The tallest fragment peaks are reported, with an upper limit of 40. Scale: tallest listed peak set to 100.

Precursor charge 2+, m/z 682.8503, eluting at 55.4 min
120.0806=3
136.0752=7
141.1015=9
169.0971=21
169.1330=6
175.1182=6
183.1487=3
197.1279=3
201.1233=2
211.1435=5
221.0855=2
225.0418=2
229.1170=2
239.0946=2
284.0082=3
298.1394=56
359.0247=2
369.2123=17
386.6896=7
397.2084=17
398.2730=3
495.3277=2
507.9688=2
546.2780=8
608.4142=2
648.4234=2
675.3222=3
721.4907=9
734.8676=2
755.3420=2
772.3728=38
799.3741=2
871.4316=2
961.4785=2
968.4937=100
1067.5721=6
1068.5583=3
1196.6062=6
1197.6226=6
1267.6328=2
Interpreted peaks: 141.1015 [a2]; 169.0971 [b2]; 169.1330 [VP-CO internal]; 175.1182 [y1]; 197.1279 [VP internal]; 201.1233 [EV-CO internal]; 229.1170 [EV internal]; 298.1394 [b3]; 369.2123 [a4]; 386.6896 [y6²⁺]; 397.2084 [b4]; 546.2780 [y4]; 675.3222 [y5]; 755.3420 [y6-NH3]; 772.3728 [y6]; 968.4937 [y8]; 1067.5721 [y9]; 1196.6062 [y10]; 1267.6328 [y11]
Rank 1: PAEVPVPEQGWR, 99%
PTMs: none | Formula: C62H93N17O18 | Protein match: Malonate--CoA ligase ACSF3, mitochondrial (ACSF3, Q4G176) | Protein's organism: Homo sapiens | Measured neutral mass: 1363.686 Da

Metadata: In terms of species, the sample is from Homo sapiens. These are HCD spectra.